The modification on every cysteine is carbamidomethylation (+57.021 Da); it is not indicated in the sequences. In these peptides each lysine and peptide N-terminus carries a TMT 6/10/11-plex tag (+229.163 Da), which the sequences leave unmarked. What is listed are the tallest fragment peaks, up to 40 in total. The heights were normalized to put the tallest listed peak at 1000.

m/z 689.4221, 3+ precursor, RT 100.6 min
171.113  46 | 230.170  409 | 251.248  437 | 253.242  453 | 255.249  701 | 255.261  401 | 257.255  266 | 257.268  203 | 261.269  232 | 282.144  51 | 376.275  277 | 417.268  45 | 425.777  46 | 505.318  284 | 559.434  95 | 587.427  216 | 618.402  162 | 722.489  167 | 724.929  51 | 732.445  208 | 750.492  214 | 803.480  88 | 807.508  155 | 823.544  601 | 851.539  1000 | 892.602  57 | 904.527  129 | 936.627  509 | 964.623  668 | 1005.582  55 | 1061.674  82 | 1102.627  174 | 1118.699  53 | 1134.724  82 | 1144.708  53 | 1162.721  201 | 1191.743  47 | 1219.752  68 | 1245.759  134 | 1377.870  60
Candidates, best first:
1. KYTLPTTANIEK (99%)
Formula: C86[13C]12H163N18[15N]3O26
Mass error: +2.6 ppm
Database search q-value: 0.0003
Organism: Cyprinodon variegatus
Measured neutral mass: 2065.244 Da
Fragment annotation:
376.28 y1
505.32 y2
618.40 y3
732.45 y4
803.48 y5
904.53 y6
1005.58 y7
1102.63 y8
587.43 b1
750.49 b2
851.54 b3
964.62 b4
1061.67 b5
1162.72 b6
724.93 b9 2+
417.27 b3-H2O 2+
1144.71 b6-H2O
1245.76 b7-H2O
559.43 a1
722.49 a2
823.54 a3
936.63 a4
1134.72 a6
230.17 tag ion

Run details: Taxon: Cyprinodon variegatus. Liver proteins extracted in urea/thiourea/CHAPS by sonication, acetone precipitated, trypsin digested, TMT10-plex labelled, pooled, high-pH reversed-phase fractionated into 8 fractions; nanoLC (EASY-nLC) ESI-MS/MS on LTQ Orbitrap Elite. Conditions of this sample: run type: fraction series; material: liver; sex: male; TMT mix: 5 ethinyl estradiol 100 ng/L pools and 5 solvent control (DMSO) pools; time: 7 days exposure. Protease used: trypsin. Measurements were performed with LTQ Orbitrap Elite as the instrument.